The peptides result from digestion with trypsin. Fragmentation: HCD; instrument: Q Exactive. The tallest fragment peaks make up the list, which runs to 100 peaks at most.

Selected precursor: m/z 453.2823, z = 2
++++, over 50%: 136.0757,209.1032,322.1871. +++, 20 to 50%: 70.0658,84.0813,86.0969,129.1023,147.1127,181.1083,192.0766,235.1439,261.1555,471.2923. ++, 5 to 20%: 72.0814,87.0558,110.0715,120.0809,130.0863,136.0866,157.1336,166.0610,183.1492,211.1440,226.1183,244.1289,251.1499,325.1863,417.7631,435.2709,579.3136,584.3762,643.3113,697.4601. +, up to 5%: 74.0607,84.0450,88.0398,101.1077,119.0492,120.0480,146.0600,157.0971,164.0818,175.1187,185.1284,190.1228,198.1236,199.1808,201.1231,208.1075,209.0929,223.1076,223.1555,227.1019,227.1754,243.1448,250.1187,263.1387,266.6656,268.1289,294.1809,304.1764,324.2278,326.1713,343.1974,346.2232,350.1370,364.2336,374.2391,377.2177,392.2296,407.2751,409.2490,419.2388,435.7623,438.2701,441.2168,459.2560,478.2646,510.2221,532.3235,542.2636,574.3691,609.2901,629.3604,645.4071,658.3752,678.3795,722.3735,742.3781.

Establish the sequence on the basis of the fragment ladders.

From precursor m/z 453.2823 and charge 2+, the neutral mass comes to 904.550 Da.

y ladder (C-terminus first), start = water + proton (19.018):
y1 147.1127: +128.0949 = K
y2 261.1555: +114.0428 = N
y3 374.2391: +113.0836 = L/I
y4 471.2923: +97.0532 = P
y5 584.3762: +113.0839 = L/I
y6 697.4601: +113.0839 = L/I
Whole peptide (MH+) minus the last y ion: 208.10 = a gap that may be A + H (this step gives no order)

b series, reading in from the N-terminus, initial value a proton (1.007):
b2 209.1032: +208.0959 = a gap that may be A + H (this step gives no order)
b3 322.1871: +113.0839 = L/I
b4 435.2709: +113.0838 = L/I
b5 532.3235: +97.0526 = P
b6 645.4071: +113.0836 = L/I
From the last b ion to the whole peptide (MH+, less water): 242.14 = a gap that may be E + L/I, or K + N (this step gives no order)

These steps get as far as [208.0959]LLPLNK, leaving the gaps open. Read L as L or I.

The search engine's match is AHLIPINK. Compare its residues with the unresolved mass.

AH weighs 208.096, for the gap of 208.0959.
Calculated mass 904.549 Da; observed 904.550 Da.

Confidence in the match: 99%
Peak identities:
m/z 147.1127: y_1
m/z 261.1555: y_2
m/z 374.2391: y_3
m/z 471.2923: y_4
m/z 584.3762: y_5
m/z 697.4601: y_6
m/z 417.7631: y_7++
m/z 209.1032: b_2
m/z 322.1871: b_3
m/z 435.2709: b_4
m/z 532.3235: b_5
m/z 266.6656: b_5++
m/z 645.4071: b_6
m/z 129.1023: y_1-H2O
m/z 130.0863: y_1-NH3
m/z 243.1448: y_2-H2O
m/z 244.1289: y_2-NH3
m/z 409.2490: y_7-NH3++
m/z 304.1764: b_3-H2O
m/z 181.1083: a_2
m/z 407.2751: a_4
m/z 183.1492: internal IP-CO
m/z 199.1808: internal LI-CO
m/z 211.1440: internal IP
m/z 223.1555: internal HL-CO
m/z 227.1754: internal LI
m/z 251.1499: internal HL
m/z 324.2278: internal LIP
m/z 325.1863: internal PIN
m/z 364.2336: internal HLI
m/z 438.2701: internal IPIN
m/z 70.0658: immonium P
m/z 84.0813: immonium K-NH3
m/z 86.0969: immonium L/I
m/z 87.0558: immonium N
m/z 101.1077: immonium K
m/z 110.0715: immonium H